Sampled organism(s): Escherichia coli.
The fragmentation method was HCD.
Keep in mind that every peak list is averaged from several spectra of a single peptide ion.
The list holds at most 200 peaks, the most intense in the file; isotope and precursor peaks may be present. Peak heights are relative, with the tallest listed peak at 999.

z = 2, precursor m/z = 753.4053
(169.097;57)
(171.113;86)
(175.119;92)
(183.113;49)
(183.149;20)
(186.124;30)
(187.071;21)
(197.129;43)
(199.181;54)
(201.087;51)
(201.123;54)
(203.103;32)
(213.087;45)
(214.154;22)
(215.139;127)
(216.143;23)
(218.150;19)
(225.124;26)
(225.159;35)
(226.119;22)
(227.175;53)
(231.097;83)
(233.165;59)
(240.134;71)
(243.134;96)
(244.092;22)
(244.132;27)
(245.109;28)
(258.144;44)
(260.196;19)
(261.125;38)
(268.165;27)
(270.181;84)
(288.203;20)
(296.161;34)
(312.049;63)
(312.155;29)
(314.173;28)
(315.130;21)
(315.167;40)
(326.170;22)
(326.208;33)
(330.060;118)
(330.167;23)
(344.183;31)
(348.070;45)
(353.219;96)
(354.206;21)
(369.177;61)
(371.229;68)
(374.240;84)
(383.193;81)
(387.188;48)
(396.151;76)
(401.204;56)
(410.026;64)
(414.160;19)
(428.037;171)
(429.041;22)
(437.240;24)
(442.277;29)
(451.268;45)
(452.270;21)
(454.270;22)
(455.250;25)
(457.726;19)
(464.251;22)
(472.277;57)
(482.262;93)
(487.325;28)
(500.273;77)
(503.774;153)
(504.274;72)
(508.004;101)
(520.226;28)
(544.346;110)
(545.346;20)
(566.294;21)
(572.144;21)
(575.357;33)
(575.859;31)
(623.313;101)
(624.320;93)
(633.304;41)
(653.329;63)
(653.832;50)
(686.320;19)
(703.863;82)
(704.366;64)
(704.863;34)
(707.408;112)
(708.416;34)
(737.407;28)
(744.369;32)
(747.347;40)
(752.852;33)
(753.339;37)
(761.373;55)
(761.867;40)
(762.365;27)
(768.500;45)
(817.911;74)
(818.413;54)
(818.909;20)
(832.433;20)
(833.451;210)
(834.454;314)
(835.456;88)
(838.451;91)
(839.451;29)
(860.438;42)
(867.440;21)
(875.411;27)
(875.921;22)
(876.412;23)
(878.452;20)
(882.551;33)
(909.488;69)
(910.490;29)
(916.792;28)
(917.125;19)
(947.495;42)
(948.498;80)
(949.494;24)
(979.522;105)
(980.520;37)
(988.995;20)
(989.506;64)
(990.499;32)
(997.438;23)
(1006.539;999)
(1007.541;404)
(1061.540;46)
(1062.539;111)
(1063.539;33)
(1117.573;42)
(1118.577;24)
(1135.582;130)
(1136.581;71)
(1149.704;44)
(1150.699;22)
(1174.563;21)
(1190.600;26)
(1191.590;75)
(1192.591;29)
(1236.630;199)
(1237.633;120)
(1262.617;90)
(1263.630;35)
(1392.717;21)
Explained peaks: 260.196 -> y2 +LK; 374.240 -> y3 +N; 487.325 -> y4 +I; 544.346 -> y5 +G; 707.408 -> y6 +Y; 838.451 -> y7 +M; 909.488 -> y8 +A; 455.250 -> y8 2+; 1006.539 -> y9 +P; 503.774 -> y9 2+; 1135.582 -> y10 +E; 1236.630 -> y11 +T; 1392.717 -> y13 +GV; 171.113 -> b2 +LG; 270.181 -> b3 +V; 371.229 -> b4 +T; 500.273 -> b5 +E; 989.506 -> y9-NH3; 1117.573 -> y10-H2O; 353.219 -> b4-H2O; 482.262 -> b5-H2O; 472.277 -> a5; 240.134 -> int(GVT-H2O); 258.144 -> int(GVT); 312.155 -> int(VTE-H2O); 330.167 -> int(VTE); 387.188 -> int(GVTE); 520.226 -> int(PAMYG); 633.304 -> int(PAMYGI); 504.274 -> y9 2+ isotope; 545.346 -> y5 isotope; 708.416 -> y6 isotope; 839.451 -> y7 isotope; 910.490 -> y8 isotope; 990.499 -> y9-NH3 isotope; 1007.541 -> y9 isotope; 1118.577 -> y10-H2O isotope; 1136.581 -> y10 isotope; 1237.633 -> y11 isotope
Peptide call: LGVTEPAMYGINLK
Probability: 99%
Close rivals: none
Modifications: none
Monoisotopic mass: 1504.7960 Da
Explained intensity: 42%
Bonds covered: 12 of 13
Protein match: PTS system trehalose-specific EIIBC component (treB, P36672)
Order not shown by the fragments: L13-K14